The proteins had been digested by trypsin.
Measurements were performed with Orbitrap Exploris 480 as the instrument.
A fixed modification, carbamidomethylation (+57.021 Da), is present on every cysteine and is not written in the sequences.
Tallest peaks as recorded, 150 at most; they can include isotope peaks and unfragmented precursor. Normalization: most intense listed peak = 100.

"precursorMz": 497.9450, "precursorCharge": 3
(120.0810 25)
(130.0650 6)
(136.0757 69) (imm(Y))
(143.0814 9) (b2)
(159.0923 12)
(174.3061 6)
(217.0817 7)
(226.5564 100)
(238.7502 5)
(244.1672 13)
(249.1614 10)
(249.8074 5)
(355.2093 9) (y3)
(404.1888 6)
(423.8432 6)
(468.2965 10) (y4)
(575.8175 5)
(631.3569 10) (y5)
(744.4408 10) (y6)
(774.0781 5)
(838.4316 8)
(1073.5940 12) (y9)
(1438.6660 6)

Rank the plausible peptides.
AAYISELLYIHAK (99%)

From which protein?
Phospholipase (FOMPIDRAFT_1039435, S8ER13, Fomitopsis schrenkii), residues 648 to 660.

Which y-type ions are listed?
y3, y4, y5, y6 and y9.

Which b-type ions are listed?
b2.

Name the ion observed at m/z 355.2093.
The peak at m/z 355.2093 is the ion y3, which here means the last 3 residues (HAK), charge 1+.